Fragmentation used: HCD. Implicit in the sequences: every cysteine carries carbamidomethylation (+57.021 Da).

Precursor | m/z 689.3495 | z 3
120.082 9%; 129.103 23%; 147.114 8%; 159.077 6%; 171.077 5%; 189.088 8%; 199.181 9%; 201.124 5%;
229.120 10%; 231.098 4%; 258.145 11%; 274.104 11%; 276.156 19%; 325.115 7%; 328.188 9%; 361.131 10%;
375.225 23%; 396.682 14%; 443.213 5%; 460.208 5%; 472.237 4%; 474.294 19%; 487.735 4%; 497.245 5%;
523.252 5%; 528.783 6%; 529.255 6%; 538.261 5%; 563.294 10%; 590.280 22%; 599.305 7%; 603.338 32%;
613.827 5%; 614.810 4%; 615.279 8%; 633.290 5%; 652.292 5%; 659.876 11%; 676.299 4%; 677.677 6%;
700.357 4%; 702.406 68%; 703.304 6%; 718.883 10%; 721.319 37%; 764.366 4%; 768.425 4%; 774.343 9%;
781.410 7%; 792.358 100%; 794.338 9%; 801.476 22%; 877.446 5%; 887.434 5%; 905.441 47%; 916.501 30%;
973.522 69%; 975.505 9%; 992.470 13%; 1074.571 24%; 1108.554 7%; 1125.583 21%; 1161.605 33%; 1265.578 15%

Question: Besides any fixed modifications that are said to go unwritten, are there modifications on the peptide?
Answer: Negative.

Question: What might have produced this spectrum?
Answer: KTSGSEMALSTGDVVEVVEK - very strong, 99%

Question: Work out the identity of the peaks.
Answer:
- y1-H2O, 129.103
- y1, 147.114
- int(TG), 159.077
- int(TS-H2O), 171.077
- int(TS), 189.088
- int(LS), 201.124
- int(VE), 229.120
- y2-H2O, 258.145
- int(GSE), 274.104
- y2, 276.156
- int(VVE), 328.188
- y3, 375.225
- b8^2+, 396.682
- int(DVVE), 443.213
- y4, 474.294
- b10-H2O^2+, 487.735
- y10-H2O^2+, 528.783
- b11-H2O^2+, 538.261
- b6, 590.280
- y5, 603.338
- b13^2+, 633.290
- y6, 702.406
- b7-H2O, 703.304
- b7, 721.319
- a8, 764.366
- b8-H2O, 774.343
- b8, 792.358
- y7, 801.476
- a9, 877.446
- b9-H2O, 887.434
- b9, 905.441
- y8, 916.501
- y9, 973.522
- b10, 992.470
- y10, 1074.571
- y11, 1161.605
- b13, 1265.578

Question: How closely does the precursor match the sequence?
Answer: From the calculated m/z, 689.3489, an error of +0.9 ppm follows.

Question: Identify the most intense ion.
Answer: The ion b8 gives the peak at m/z 792.358; it corresponds to the first 8 residues (KTSGSEMA), charge 1+.